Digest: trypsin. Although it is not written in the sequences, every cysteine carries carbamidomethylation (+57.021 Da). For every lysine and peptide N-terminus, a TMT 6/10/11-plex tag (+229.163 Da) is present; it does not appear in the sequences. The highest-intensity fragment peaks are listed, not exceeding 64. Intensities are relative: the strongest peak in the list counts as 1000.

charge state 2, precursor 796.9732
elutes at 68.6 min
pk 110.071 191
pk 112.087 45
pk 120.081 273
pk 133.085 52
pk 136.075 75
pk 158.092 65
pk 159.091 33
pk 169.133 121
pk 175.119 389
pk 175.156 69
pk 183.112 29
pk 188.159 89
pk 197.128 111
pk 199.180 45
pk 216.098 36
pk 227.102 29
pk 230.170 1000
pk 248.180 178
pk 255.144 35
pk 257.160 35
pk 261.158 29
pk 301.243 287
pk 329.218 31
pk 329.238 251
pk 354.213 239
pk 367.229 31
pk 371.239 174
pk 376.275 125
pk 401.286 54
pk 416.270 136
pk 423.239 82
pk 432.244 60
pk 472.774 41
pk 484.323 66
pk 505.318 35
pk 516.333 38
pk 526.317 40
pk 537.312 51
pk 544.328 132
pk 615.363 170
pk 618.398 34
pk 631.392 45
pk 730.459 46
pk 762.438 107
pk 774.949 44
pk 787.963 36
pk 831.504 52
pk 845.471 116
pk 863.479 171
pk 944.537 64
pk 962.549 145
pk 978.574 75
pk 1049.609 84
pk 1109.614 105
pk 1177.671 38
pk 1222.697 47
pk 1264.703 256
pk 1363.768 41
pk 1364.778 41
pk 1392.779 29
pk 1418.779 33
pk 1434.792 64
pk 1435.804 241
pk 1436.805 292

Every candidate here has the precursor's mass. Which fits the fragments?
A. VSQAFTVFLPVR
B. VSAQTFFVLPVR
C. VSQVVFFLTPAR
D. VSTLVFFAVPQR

A, which is VSQAFTVFLPVR.

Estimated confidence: secure
Ions assigned:
230.170  cleaved tag
175.119  y1
301.243  a1
120.081  imm(F)
1264.703  y11
329.238  b1
354.213  y3-NH3
371.239  y3
863.479  b6
615.363  b4
962.549  b7
416.270  b2
544.328  b3
169.133  internal-PV-CO
845.471  b6-H2O
197.128  internal-PV
762.438  b5
1109.614  b8
1049.609  y9
978.574  y8
484.323  y4
158.092  y1-NH3
944.537  b7-H2O
831.504  y7
1222.697  b9
730.459  y6
112.087  imm(R-NH3)
631.392  y5
526.317  b3-H2O
1177.671  y10
516.333  a3
216.098  internal-SQ
787.963  parent-H2O^2+
257.160  y2-NH3
261.158  internal-FL